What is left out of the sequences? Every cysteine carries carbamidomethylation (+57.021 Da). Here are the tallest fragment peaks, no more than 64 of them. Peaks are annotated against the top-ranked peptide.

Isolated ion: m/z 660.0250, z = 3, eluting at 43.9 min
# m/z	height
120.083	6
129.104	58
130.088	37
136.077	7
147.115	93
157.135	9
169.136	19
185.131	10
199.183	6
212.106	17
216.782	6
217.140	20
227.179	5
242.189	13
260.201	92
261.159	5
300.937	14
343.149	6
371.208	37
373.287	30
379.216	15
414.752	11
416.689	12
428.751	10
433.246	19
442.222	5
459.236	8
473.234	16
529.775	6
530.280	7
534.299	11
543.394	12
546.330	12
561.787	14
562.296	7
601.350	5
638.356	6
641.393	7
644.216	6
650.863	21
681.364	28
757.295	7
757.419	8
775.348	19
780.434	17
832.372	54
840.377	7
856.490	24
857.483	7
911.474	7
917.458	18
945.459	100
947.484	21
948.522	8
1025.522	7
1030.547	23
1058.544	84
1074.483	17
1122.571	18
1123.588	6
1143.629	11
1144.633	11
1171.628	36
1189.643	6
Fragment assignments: 147.115 [y1], 681.364 [y6], 780.434 [y7], 911.474 [y8], 1025.522 [y9], 1122.571 [y10], 561.787 [y10++], 185.131 [b2], 757.419 [b7], 379.216 [b7++], 856.490 [b8], 428.751 [b8++], 534.299 [b10++], 129.104 [y1-H2O], 130.088 [y1-NH3], 157.135 [a2], 343.149 [int(PNM)], 120.083 [imm(F)]
Sequence: IAIAHHNVPNMVGQFTTK
Est. probability: 90%
Formula: C88H140N26O24S; Calculated mass: 1977.0255 Da; Precursor mass error: +14.0 ppm; Backbone bonds with an ion: 8 of 17; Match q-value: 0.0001; Neutral mass: 1977.053 Da; Order not shown by the fragments: I1-A2, I3-N7, G13-T17
Probably co-isolated: RVDMSGEGIILK (2+, m/z 659.37): 260.201 [y2], 371.208 [b3], 373.287 [y3], 543.394 [y5], 775.348 [b7], 832.372 [b8], 945.459 [b9], 1058.544 [b10], 1171.628 [b11]

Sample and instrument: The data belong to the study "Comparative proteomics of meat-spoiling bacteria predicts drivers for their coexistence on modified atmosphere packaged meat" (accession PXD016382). Recorded for this sample: material: bacterial cells; medium: meat simulation medium; time: exponential growth phase. Proteins were subjected to digestion with trypsin. The instrument was Q Exactive HF-X, and the fragmentation method was HCD.